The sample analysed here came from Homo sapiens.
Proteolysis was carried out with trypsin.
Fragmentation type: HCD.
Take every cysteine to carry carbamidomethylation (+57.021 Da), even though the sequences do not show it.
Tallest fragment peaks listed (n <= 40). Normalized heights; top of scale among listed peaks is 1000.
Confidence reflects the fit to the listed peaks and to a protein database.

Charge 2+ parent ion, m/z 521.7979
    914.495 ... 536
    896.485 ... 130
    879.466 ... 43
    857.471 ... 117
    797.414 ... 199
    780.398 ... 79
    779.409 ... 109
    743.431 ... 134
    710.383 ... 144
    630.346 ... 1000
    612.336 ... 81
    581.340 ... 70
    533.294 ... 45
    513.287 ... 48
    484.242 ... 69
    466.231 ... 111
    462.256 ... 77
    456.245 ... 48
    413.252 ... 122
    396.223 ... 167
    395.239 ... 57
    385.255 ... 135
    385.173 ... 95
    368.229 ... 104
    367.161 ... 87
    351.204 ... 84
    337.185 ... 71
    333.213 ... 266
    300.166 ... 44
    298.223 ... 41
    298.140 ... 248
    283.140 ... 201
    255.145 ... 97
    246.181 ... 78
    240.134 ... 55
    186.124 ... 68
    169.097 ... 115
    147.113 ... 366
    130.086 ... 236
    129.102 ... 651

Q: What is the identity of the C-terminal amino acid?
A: Lysine [K].

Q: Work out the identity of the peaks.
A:
| m/z | ion |
|---|---|
| 147.113 | y_1 |
| 246.181 | y_2 |
| 333.213 | y_3 |
| 462.256 | y_4 |
| 533.294 | y_5 |
| 630.346 | y_6 |
| 743.431 | y_7 |
| 857.471 | y_8 |
| 914.495 | y_9 |
| 186.124 | b_2 |
| 300.166 | b_3 |
| 413.252 | b_4 |
| 581.340 | b_6 |
| 710.383 | b_7 |
| 797.414 | b_8 |
| 896.485 | b_9 |
| 129.102 | y_1-H2O |
| 130.086 | y_1-NH3 |
| 612.336 | y_6-H2O |
| 169.097 | b_2-NH3 |
| 283.140 | b_3-NH3 |
| 395.239 | b_4-H2O |
| 396.223 | b_4-NH3 |
| 779.409 | b_8-H2O |
| 385.255 | a_4 |
| 513.287 | precursor-NH3^2+ |
| 298.140 | int. PAE |
| 385.173 | int. PAES |
| 484.242 | int. PAESV |

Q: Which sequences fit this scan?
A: KGNLPAESVK
Posterior probability: 99%

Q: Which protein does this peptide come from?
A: Homeobox protein TGIF2LX (TGIF2LX, Q8IUE1), residues 54 to 63 (other genes whose proteins hold it: 1).